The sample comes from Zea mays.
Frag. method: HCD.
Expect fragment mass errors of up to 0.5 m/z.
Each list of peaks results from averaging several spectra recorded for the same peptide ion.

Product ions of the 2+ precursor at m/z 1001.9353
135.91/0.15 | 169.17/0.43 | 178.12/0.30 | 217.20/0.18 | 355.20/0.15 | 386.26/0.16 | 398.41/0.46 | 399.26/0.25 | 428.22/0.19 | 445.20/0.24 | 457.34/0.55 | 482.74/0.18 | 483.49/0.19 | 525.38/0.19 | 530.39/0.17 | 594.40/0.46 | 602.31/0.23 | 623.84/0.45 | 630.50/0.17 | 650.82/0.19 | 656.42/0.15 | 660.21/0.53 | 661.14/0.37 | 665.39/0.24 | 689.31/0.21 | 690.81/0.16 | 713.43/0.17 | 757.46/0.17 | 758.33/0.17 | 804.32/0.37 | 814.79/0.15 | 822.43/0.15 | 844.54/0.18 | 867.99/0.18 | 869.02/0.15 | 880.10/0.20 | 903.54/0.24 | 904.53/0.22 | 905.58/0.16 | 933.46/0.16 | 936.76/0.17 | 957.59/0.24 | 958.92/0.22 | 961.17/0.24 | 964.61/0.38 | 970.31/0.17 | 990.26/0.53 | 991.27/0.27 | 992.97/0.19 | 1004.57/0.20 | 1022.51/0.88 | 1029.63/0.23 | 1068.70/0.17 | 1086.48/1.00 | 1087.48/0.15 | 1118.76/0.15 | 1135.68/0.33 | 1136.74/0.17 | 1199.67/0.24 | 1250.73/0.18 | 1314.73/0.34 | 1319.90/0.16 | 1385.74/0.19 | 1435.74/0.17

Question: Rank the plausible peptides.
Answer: IMDGSNADIGANSYHM[Oxidation]YK
Estimated confidence: secure, 99%
Other contenders: none

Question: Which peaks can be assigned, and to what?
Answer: a2 (217.20) | y3 (457.34) | y4 (594.40) | b7 (689.31) | y5 (757.46) | b8 (804.32) | y15++ (822.43) | y6 (844.54) | y16++ (880.10) | b10-NH3 (957.59) | precursor-H2O++ (992.97) | y8 (1029.63) | y9 (1086.48) | y9 iso1 (1087.48) | y10 (1199.67) | y11 (1314.73) | y12 (1385.74)